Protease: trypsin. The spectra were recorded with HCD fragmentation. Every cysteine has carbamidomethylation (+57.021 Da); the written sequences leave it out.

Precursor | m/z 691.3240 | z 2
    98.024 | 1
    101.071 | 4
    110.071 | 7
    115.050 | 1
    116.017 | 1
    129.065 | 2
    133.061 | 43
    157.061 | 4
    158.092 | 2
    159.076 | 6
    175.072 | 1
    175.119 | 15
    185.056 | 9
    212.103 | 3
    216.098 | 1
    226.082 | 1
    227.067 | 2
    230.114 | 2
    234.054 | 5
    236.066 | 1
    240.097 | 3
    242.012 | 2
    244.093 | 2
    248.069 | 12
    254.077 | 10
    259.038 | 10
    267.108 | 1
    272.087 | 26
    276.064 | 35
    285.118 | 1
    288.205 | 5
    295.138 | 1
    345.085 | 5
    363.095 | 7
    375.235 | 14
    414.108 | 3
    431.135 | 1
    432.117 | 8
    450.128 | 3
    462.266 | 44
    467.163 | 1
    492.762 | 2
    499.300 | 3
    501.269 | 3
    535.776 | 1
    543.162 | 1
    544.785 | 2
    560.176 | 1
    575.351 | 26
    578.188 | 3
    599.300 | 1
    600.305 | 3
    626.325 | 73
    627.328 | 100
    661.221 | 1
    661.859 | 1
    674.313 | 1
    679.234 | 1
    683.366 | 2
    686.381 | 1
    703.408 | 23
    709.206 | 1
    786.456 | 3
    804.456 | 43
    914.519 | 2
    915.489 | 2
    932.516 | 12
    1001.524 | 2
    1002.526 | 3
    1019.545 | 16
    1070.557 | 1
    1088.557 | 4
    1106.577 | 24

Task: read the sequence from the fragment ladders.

Neutral mass 1380.633 Da (precursor m/z 691.3240, 2+).

Start at 19.018 (water plus a proton) and follow the y series from the C-terminus:
y1 175.119: +156.101 = R
y2 288.205: +113.086 = L/I
y3 375.235: +87.030 = S
y4 462.266: +87.031 = S
y5 575.351: +113.085 = L/I
y6 703.408: +128.057 = Q
y7 804.456: +101.048 = T
y8 932.516: +128.060 = Q
y9 1019.545: +87.029 = S
y10 1106.577: +87.032 = S
Last y -> MH+ (whole peptide): 275.06 = a gap consistent with C(+57.02) + D

The b series goes from the N-terminus, and its starting value is a proton (1.007):
b2 276.064: +275.057 = a gap consistent with C(+57.02) + D
b3 363.095: +87.031 = S
b4 450.128: +87.033 = S
b5 578.188: +128.060 = Q
b6 679.234: +101.046 = T

That gives {275.057}SSQTQLSSLR; these steps do not settle the rest. Any L could be I.

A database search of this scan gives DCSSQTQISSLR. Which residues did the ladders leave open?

275.057: DC[+57.0215], 275.058 by calculation
Peptide mass: 1380.630 Da (calculated).

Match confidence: high, 99%
Fragment annotation: 175.119 (y1 +R), 288.205 (y2 +L), 375.235 (y3 +S), 462.266 (y4 +S), 575.351 (y5 +I), 703.408 (y6 +Q), 804.456 (y7 +T), 932.516 (y8 +Q), 1019.545 (y9 +S), 1106.577 (y10 +S), 276.064 (b2 +DC), 363.095 (b3 +S), 450.128 (b4 +S), 578.188 (b5 +Q), 679.234 (b6 +T), 158.092 (y1-NH3), 686.381 (y6-NH3), 915.489 (y8-NH3), 1002.526 (y9-NH3), 501.269 (y9-H2O^2+), 544.785 (y10-H2O^2+), 345.085 (b3-H2O), 432.117 (b4-H2O), 560.176 (b5-H2O), 661.221 (b6-H2O), 248.069 (a2), 157.061 (int SS-H2O), 175.072 (int SS), 212.103 (int QT-H2O), 216.098 (int SQ), 230.114 (int QT), 101.071 (Q immonium)